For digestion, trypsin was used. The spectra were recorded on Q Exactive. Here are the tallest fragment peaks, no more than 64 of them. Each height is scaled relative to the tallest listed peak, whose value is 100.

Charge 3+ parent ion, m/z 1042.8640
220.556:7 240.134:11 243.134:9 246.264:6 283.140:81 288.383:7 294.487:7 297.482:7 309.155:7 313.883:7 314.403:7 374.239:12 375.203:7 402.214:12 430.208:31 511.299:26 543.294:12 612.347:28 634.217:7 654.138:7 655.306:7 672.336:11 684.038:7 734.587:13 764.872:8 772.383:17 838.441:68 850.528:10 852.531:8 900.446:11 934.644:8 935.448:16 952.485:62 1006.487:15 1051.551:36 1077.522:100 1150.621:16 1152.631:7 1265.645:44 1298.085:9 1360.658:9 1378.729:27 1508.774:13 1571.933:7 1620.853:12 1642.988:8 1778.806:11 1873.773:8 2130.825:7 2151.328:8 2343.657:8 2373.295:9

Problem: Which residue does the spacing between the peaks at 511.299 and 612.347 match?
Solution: The gap amounts to 101.048; the matching residue is threonine (T) at residue mass 101.048.

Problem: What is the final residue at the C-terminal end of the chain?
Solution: It is lysine (K).

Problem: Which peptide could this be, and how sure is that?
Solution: KQTLDDAYAAPANFLEIDVVNPETHGLGK, high

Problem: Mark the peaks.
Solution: 1077.522 b10 | 283.140 internal-PAN | 838.441 y8 | 952.485 y9 | 1265.645 y12 | 1051.551 y10 | 430.208 internal-PANF | 612.347 y6 | 1378.729 y13 | 511.299 y5 | 772.383 b7 | 1150.621 y11 | 935.448 b8 | 1006.487 b9 | 543.294 internal-PANFL | 374.239 y4 | 1620.853 y15 | 672.336 internal-PANFLE | 240.134 b2-NH3 | 243.134 internal-LE | 375.203 internal-NFL